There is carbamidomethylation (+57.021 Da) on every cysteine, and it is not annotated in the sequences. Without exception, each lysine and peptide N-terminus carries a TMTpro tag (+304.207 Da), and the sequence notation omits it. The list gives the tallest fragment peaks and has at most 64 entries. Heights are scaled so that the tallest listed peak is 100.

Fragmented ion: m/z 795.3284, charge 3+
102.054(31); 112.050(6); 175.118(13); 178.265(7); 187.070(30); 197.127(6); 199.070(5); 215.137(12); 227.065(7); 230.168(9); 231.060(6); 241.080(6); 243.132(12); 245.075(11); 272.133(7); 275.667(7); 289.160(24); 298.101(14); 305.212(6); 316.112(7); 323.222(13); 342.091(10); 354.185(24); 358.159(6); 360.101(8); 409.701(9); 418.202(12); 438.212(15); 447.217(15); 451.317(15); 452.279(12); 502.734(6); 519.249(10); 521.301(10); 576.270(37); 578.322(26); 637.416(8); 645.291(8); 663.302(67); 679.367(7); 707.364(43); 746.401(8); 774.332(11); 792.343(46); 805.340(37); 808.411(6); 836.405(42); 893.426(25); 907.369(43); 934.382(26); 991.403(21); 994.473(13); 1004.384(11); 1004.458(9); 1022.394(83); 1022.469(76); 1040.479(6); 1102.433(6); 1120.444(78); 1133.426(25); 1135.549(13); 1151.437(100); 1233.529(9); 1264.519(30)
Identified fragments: 1151.437 y10, 1022.394 y9, 1120.444 b7, 1022.469 b7-98, 663.302 y6, 792.343 y7, 907.369 y8, 707.364 b4-98, 836.405 b5-98, 576.270 y5, 805.340 b4, 102.054 immonium E, 1264.519 y11, 187.070 GE internal, 578.322 b3-98, 934.382 b5, 893.426 b6-98, 1133.426 y10-18, 289.160 y2, 991.403 b6, 298.101 GEE-18 internal, 175.118 y1, 1135.549 b8-98, 215.137 EI-28 internal, 452.279 b1, 418.202 y3, 243.132 EI internal, 774.332 y7-18, 1004.384 y9-18, 245.075 ED internal, 521.301 b2-98, 519.249 y4, 342.091 EDD-18 internal, 1233.529 b8, 360.101 EDD internal, 645.291 y6-18, 227.065 ED-18 internal, 272.133 y2-17, 316.112 GEE internal, 305.212 whole tag, 1102.433 b7-18, 231.060 DD internal, 358.159 IED internal
First choice: FS[Phospho]GEEGEIEDDESGTENR
Assignment confidence: secure, 99%
Mods: phosphorylation on S2
Mass error: -1.2 ppm
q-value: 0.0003
Neutral mass: 2382.963 Da
Order taken from the database: S2-E4

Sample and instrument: Recorded for this sample: fraction: 1. Peptides were generated by digestion with trypsin. Spectra were acquired by HCD fragmentation.